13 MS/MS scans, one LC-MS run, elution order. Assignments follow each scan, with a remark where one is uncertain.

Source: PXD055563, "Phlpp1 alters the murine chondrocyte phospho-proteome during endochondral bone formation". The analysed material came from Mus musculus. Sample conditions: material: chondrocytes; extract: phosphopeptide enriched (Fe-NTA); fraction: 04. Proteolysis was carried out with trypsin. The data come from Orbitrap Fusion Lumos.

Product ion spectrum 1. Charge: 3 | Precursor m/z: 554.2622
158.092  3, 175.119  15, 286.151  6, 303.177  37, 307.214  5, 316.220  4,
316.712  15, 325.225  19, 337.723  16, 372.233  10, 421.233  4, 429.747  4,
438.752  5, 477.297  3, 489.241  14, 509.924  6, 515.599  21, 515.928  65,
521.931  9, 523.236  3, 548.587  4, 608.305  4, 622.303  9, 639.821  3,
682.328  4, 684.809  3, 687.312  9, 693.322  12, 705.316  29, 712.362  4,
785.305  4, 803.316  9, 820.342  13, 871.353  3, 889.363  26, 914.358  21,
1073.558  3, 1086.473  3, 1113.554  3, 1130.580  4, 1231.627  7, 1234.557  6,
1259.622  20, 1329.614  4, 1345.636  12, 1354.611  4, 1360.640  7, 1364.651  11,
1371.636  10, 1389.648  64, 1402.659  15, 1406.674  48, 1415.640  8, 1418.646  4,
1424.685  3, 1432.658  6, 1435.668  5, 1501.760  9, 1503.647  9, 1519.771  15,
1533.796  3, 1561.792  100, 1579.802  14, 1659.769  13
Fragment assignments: y1 +R (175.119), y2 +Q (303.177), y4 +GE (489.241), y6 +SE (705.316), y7 +D (820.342), b3^2 +[TMTpro]-GRR (337.723), y1-NH3 (158.092), y2-NH3 (286.151), y6-H2O (687.312), y7-NH3 (803.316), y8-H3PO4 (889.363), y9-H3PO4^2 (523.236), b4-H3PO4^2 (372.233), b5-H3PO4^2 (429.747), precursor-NH3^3 (548.587)
Peptide: [TMTpro]-GRRS[Phospho]DSEGEQR [0.99]
Monoisotopic mass: 1659.7651 Da

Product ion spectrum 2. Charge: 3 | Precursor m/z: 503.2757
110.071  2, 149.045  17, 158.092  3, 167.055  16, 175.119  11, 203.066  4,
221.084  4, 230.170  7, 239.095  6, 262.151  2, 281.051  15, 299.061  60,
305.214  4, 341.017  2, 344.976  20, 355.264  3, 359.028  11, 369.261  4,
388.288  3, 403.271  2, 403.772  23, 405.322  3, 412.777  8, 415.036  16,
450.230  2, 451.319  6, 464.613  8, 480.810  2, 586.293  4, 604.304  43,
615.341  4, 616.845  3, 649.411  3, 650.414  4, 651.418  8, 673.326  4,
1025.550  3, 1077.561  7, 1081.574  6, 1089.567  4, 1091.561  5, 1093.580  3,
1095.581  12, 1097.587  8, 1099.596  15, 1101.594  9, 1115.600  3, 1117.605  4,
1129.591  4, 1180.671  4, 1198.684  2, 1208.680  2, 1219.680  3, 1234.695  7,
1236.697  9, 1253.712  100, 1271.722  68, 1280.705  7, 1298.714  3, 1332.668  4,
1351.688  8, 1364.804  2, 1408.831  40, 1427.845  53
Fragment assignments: y1 +R (175.119), y2 +S (262.151), y4 +ST (450.230), y6 +PG (604.304), b1^2 +[TMTpro]-K[TMTpro] (369.261), y1-NH3 (158.092), y6-H2O (586.293), y7-H3PO4 (673.326), b2-H3PO4^2 (403.772), b4-H3PO4^2 (480.810), cleaved tag (305.214)
Peptide: [TMTpro]-K[TMTpro]S[Phospho]PGSTSR [0.90]
Monoisotopic mass: 1506.8053 Da; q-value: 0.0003

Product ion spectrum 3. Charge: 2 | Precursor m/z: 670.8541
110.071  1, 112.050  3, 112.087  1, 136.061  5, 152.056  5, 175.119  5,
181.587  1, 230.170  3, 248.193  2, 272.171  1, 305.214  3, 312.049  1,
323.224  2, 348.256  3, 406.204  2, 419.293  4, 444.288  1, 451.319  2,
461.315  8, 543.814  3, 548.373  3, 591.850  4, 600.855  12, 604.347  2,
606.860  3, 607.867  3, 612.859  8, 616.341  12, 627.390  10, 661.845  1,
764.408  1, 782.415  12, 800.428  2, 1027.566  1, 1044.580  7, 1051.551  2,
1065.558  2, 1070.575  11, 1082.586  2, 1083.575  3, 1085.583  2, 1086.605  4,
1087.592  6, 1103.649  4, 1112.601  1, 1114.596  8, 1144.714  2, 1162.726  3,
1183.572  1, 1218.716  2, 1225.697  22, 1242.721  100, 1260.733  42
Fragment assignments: y1 +R (175.119), y4 +SGS (406.204), y6 +PI (616.341), b1 +[TMTpro]-R (461.315), y8-H3PO4 (782.415), b3-H3PO4 (627.390), precursor-H2O^2 (661.845), imm. R-NH3 (112.087), cleaved tag (305.214)
Peptide: [TMTpro]-RPS[Phospho]PISGSR [0.90]
Monoisotopic mass: 1339.6934 Da; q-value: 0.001

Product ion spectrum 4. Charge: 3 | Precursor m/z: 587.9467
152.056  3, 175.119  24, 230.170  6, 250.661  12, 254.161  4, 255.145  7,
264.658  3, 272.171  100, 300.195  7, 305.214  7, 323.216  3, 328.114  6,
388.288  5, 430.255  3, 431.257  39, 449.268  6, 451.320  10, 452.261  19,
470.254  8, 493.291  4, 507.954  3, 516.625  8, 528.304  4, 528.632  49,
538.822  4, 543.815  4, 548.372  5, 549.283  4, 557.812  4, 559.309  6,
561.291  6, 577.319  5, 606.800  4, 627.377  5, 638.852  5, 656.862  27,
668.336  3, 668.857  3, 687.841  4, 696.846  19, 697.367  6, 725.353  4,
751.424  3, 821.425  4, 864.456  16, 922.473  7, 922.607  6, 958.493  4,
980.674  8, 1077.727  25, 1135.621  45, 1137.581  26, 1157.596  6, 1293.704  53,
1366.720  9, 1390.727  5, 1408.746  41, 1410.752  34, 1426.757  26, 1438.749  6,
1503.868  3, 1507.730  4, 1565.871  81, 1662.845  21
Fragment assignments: y1 +R (175.119), y2 +P (272.171), b4 (725.353), b8^2 (606.800), y2-H2O (254.161), y2-NH3 (255.145), y4-H3PO4 (452.261), y8-H3PO4^2 (470.254), y10-H3PO4 (1135.621), b2-H3PO4 (431.257), b3-H3PO4 (528.304), b4-H3PO4 (627.377), b7-H3PO4^2 (493.291), b8-H3PO4^2 (557.812), b10-H3PO4^2 (696.846), cleaved tag (305.214)
Peptide: [TMTpro]-GS[Phospho]PVTTREPT[Phospho]PR [0.99]
Monoisotopic mass: 1760.8184 Da

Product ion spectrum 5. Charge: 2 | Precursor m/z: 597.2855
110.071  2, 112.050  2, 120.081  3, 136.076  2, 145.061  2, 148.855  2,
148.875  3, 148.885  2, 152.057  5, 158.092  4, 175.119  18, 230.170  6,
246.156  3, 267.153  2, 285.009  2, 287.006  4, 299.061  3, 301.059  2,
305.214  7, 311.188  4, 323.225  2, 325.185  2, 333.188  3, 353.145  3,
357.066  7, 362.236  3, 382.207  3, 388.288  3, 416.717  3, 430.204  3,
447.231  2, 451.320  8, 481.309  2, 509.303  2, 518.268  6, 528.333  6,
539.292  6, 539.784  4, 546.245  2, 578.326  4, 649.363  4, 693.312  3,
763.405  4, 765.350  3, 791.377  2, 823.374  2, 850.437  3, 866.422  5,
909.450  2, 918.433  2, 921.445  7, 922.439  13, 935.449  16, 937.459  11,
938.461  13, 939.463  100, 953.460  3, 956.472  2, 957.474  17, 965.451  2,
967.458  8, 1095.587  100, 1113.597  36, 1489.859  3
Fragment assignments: y1 +R (175.119), y2 +A (246.156), y3 +S (333.188), y4 +N (447.231), y5 +A (518.268), b1 +[TMTpro]-G (362.236), b2 +F (509.303), y1-NH3 (158.092), y4-NH3 (430.204), b3-H3PO4 (578.326), b4-H3PO4 (649.363), b5-H3PO4 (763.405), b6-H3PO4 (850.437), a2 (481.309), imm. F (120.081), cleaved tag (305.214)
Peptide: [TMTpro]-GFS[Phospho]ANSAR [0.90]
Monoisotopic mass: 1192.5562 Da; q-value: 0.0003

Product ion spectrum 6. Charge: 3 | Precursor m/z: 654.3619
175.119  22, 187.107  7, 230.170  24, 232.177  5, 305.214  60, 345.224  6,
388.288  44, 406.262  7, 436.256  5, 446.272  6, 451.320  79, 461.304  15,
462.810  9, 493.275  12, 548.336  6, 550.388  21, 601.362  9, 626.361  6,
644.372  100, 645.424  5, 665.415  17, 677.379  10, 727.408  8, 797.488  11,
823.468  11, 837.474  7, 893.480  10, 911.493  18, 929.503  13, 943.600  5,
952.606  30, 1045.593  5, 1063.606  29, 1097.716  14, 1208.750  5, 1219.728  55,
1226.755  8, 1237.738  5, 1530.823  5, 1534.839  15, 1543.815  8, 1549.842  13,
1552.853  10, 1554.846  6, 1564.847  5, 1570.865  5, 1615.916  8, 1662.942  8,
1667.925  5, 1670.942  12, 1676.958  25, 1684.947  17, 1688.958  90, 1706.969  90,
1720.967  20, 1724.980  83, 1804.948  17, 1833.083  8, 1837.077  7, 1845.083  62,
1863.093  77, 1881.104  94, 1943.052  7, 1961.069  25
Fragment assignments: y1 +R (175.119), y3 +AV (345.224), y4 +T (446.272), y6 +PT (644.372), b1 +[TMTpro]-T (406.262), b3 +NK[TMTpro] (952.606), y6-H2O (626.361), y7-H3PO4 (727.408), y9-H3PO4 (911.493), b6-H3PO4 (1219.728), precursor (1961.069), cleaved tag (305.214)
Peptide: [TMTpro]-TNK[TMTpro]PST[Phospho]PTTAVR [0.90] or [TMTpro]-TNK[TMTpro]PS[Phospho]TPTTAVR [0.10]
The peaks do not settle the modification site.
Monoisotopic mass: 1960.0640 Da

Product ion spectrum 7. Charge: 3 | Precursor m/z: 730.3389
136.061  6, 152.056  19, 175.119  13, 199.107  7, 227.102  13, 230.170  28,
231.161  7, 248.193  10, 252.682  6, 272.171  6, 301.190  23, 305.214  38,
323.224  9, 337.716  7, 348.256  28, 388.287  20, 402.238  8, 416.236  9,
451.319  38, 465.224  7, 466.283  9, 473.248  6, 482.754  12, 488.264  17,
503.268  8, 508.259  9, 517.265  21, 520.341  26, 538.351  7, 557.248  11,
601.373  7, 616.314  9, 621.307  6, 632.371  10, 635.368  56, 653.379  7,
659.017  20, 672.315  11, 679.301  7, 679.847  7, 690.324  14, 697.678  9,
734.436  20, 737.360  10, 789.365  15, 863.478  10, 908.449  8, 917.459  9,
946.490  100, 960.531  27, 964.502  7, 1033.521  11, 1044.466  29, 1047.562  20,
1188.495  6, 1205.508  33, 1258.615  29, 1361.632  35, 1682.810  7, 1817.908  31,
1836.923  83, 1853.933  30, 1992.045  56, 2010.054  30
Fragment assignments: y1 +K[TMTpro] (451.319), b1^2 +[TMTpro]-R (231.161), b5^2 (465.224), b6 +D (1044.466), b9^2 +SPE (679.301), y2-H3PO4 (520.341), y3-H3PO4 (635.368), y4-H3PO4 (734.436), y5-H3PO4 (863.478), y6-H3PO4 (960.531), y7-H3PO4 (1047.562), b3-H3PO4 (601.373), b3-H3PO4^2 (301.190), b5-H3PO4^2 (416.236), b6-H3PO4 (946.490), b7-H3PO4 (1033.521), b7-H3PO4^2 (517.265), b7-H2O^2 (557.248), b10-H3PO4^2 (679.847), b11-H3PO4^2 (737.360), precursor-H3PO4^3 (697.678), cleaved tag (305.214)
Peptide: [TMTpro]-RAS[Phospho]TEDSPEVDS[Phospho]K[TMTpro] [0.98]
Monoisotopic mass: 2187.9947 Da; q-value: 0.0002

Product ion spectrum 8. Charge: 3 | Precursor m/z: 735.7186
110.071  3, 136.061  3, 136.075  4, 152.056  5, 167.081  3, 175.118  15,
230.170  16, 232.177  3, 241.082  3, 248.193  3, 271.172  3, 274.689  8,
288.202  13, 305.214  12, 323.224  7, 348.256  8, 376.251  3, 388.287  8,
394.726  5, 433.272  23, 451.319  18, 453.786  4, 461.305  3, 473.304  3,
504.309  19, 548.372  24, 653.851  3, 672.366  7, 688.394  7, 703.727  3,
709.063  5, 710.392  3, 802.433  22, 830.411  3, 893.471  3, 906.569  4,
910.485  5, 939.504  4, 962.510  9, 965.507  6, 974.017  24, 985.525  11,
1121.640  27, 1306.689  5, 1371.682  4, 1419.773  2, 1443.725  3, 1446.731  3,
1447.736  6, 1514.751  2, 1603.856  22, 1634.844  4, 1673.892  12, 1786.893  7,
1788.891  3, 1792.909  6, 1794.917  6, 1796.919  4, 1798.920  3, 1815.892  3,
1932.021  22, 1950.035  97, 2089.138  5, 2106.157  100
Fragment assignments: y1 +R (175.118), y2 +I (288.202), y5 +GK[TMTpro]E (906.569), y5^2 (453.786), b1 +[TMTpro]-Q (433.272), b2 +A (504.309), b4 +PS (688.394), b11 (1788.891), y2-NH3 (271.172), y9-H3PO4 (1306.689), y9-H3PO4^2 (653.851), y10-H3PO4 (1419.773), y10-H3PO4^2 (710.392), y12-H3PO4 (1603.856), y12-H3PO4^2 (802.433), b7-H3PO4 (985.525), b12-H3PO4^2 (910.485), cleaved tag (305.214)
Peptide: [TMTpro]-QAPSIS[Phospho]DSEGK[TMTpro]EIR [0.85] or [TMTpro]-QAPSISDS[Phospho]EGK[TMTpro]EIR [0.15]
The peaks do not settle the modification site.
Monoisotopic mass: 2204.1335 Da; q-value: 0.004

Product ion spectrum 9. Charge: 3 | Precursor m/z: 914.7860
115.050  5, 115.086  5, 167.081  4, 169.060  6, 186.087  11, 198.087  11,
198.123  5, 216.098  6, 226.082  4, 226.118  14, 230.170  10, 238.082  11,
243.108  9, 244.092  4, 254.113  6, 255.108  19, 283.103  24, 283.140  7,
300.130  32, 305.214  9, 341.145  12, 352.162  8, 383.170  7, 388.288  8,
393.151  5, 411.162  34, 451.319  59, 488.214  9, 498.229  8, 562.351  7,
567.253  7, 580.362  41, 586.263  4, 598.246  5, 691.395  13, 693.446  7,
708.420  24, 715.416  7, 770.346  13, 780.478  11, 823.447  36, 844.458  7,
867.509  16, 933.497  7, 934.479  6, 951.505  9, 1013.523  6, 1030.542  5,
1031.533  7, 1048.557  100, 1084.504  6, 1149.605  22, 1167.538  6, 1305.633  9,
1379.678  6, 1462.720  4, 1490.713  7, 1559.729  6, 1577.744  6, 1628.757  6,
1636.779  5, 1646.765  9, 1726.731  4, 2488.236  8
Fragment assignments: y1 +K[TMTpro] (451.319), y2 +E (580.362), y3 +L (693.446), y4 +S (780.478), y5 +S (867.509), y2-H2O (562.351), b4-H2O (715.416), b5-H2O (844.458), b10-H3PO4 (1305.633), b12-H3PO4 (1490.713), b13-H3PO4 (1577.744), cleaved tag (305.214)
Peptide: [TMTpro]-RANSEASS[Phospho]SEGQSSLSSLEK[TMTpro] [0.25] or [TMTpro]-RANSEAS[Phospho]SSEGQSSLSSLEK[TMTpro] [0.20] or [TMTpro]-RANSEASSS[Phospho]EGQSSLSSLEK[TMTpro] [0.20] or [TMTpro]-RANSEASSSEGQS[Phospho]SLSSLEK[TMTpro] [0.15]
The peaks do not settle the modification site.

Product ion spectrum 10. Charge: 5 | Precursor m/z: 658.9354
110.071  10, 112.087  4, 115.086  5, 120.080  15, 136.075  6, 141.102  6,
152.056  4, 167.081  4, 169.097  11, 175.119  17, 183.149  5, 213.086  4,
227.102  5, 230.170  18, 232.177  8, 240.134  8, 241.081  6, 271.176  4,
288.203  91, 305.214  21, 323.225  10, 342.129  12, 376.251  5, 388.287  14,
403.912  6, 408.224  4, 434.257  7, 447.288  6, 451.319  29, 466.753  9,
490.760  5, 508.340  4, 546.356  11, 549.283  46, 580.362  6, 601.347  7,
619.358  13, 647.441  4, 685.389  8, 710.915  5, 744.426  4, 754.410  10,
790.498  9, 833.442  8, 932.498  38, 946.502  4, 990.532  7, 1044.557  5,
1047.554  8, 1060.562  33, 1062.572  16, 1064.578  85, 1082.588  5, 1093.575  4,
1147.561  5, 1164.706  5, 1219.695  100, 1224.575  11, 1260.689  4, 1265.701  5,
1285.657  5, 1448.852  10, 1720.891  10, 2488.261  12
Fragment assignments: y1 +K[TMTpro] (451.319), y2 +E (580.362), y4 +PL (790.498), y7 +AFR (1164.706), y9^2 +QQ (710.915), b1 +[TMTpro]-E (434.257), b2 +D (549.283), b4 +QR (833.442), b5^2 +F (490.760), y16-NH3^2 (1147.561), b4-H2O^2 (408.224), imm. R-NH3 (112.087), imm. F (120.080), cleaved tag (305.214)
Peptide: [TMTpro]-EDQRFPRS[Phospho]PEEDQQAFRPLEK[TMTpro] [0.90]
Monoisotopic mass: 3289.6378 Da; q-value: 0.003

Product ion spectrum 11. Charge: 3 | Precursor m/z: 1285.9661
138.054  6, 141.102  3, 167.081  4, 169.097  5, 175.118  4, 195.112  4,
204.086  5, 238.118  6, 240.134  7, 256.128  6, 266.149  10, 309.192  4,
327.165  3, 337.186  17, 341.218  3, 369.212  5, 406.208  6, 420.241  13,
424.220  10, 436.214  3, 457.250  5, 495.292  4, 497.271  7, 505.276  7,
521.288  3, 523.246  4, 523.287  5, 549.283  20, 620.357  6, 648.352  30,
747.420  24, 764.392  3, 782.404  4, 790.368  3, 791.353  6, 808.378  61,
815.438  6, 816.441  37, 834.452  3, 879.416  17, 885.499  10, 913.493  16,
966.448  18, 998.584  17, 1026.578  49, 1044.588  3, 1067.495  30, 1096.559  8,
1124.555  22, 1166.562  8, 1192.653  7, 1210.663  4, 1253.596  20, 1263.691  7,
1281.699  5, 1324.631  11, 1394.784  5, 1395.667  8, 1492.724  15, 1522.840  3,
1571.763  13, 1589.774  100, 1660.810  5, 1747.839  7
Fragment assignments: y1 +R (175.118), y4 +SSS (436.214), y5 +S (523.246), y8 +PST (808.378), y9 +A (879.416), y10 +S (966.448), y11 +T (1067.495), y12 +V (1166.562), y13 +S (1253.596), y14 +A (1324.631), y15 +A (1395.667), y16 +P (1492.724), y17 +P (1589.774), y18 +A (1660.810), y19 +S (1747.839), b1 +[TMTpro]-D (420.241), b2 +E (549.283), b3 +V (648.352), b4 +V (747.420), b7 +S[Phospho]PL (1124.555), y8-H2O (790.368), y8-NH3 (791.353), y17-H2O (1571.763), b5-H3PO4 (816.441), b6-H3PO4 (913.493), b7-H3PO4 (1026.578), b9-H3PO4 (1210.663), b10-H3PO4 (1281.699), b11-H3PO4 (1394.784), b12-H3PO4 (1522.840), a2 (521.288), a3 (620.357), a7 (1096.559), int(AP-CO) (141.102), int(AP) (169.097), int(PP) (195.112), int(PSA-H2O) (238.118), int(PAA) (240.134), int(PSA) (256.128), int(APP) (266.149), int(PAAS) (327.165), int(APPA) (337.186), int(LPSA) (369.212), int(PPAAS) (424.220), int(PSALQ) (497.271), int(PPAASV) (523.287)
Peptide: [TMTpro]-DEVVS[Phospho]PLPSALQGSSGSLSAPPAASVTSAPSTSSSSR [0.99]
Monoisotopic mass: 3854.8747 Da

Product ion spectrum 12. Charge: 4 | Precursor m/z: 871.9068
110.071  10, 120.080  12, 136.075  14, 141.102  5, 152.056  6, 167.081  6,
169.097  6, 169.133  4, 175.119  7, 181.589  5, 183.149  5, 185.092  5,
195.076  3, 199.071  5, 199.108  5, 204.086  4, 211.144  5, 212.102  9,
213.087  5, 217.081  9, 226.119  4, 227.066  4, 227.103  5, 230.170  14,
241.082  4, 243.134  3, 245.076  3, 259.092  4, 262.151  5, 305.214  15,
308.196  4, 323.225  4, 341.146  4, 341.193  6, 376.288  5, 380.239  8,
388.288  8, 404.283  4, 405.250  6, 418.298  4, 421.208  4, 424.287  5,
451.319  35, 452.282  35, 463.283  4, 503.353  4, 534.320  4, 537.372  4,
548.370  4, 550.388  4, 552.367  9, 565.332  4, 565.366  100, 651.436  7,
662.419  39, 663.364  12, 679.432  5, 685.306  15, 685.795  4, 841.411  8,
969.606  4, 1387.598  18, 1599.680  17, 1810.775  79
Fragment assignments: y1 +R (175.119), y2 +S (262.151), b1 +[TMTpro]-F (452.282), b2 +L (565.366), b3 +P (662.419), b6 +PPL (969.606), y3-H2O (341.193), y6-H3PO4 (685.306), y7-H3PO4 (841.411), y7-H3PO4^2 (421.208), y12-H3PO4 (1387.598), y14-H3PO4 (1599.680), y16-H3PO4 (1810.775), a1 (424.287), a2 (537.372), int(PS-H2O) (167.081), int(LP-CO) (183.149), int(PS) (185.092), int(SE-H2O) (199.071), int(LP) (211.144), int(PN) (212.102), int(DP) (213.087), int(SE) (217.081), int(ED-H2O) (227.066), int(EI) (243.134), int(ED) (245.076), int(LPP) (308.196), int(PDQ) (341.146), int(LPPP) (405.250), imm. F (120.080), imm. Y (136.075), cleaved tag (305.214)
Peptide: [TMTpro]-FLPPPLYSEIDPNPDQSSEDRPS[Phospho]C[Carbamidomethyl]PSR [0.45] or [TMTpro]-FLPPPLYSEIDPNPDQSSEDRPSC[Carbamidomethyl]PS[Phospho]R [0.45]
The peaks do not settle the modification site.

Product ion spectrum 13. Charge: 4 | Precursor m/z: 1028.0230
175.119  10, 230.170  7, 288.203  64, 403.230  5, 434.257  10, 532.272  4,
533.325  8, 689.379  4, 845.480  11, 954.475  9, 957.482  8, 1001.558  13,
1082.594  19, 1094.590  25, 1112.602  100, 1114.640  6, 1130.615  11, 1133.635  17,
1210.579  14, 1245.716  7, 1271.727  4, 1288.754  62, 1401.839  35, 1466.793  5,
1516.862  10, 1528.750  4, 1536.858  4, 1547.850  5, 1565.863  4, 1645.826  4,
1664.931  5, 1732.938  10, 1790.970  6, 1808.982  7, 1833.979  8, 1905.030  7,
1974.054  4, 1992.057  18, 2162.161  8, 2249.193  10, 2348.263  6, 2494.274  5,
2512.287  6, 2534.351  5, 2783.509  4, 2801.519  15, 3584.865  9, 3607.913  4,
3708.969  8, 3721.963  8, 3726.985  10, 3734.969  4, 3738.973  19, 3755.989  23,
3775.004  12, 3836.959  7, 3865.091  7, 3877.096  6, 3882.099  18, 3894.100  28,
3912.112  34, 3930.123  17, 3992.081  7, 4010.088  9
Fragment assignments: y1 +R (175.119), y2 +L (288.203), y3 +D (403.230), y4 +E (532.272), y8 (1288.754), y9 +I (1401.839), y10 +D (1516.862), y12 +SE (1732.938), y13 +T (1833.979), y14 +A (1905.030), y15 +S (1992.057), y17 +GI (2162.161), y18 +S (2249.193), y19 +V (2348.263), y21 +SV (2534.351), y24 +PGL (2801.519), b1 +[TMTpro]-E (434.257), b2 +V (533.325), y8-NH3 (1271.727), y15-H2O (1974.054), y24-H2O (2783.509), b4-H3PO4 (689.379), b5-H3PO4 (845.480), b8-H3PO4 (1210.579), b31-H3PO4 (3836.959), int(PNK[TMTpro]IED) (1001.558)
Peptide: [TMTpro]-EVSS[Phospho]RPST[Phospho]PGLSVVSGISATSEDIPNK[TMTpro]IEDLR [0.25] or [TMTpro]-EVS[Phospho]SRPST[Phospho]PGLSVVSGISATSEDIPNK[TMTpro]IEDLR [0.20] or [TMTpro]-EVSS[Phospho]RPSTPGLS[Phospho]VVSGISATSEDIPNK[TMTpro]IEDLR [0.10] or [TMTpro]-EVSS[Phospho]RPS[Phospho]TPGLSVVSGISATSEDIPNK[TMTpro]IEDLR [0.10]
The peaks do not settle the modification site.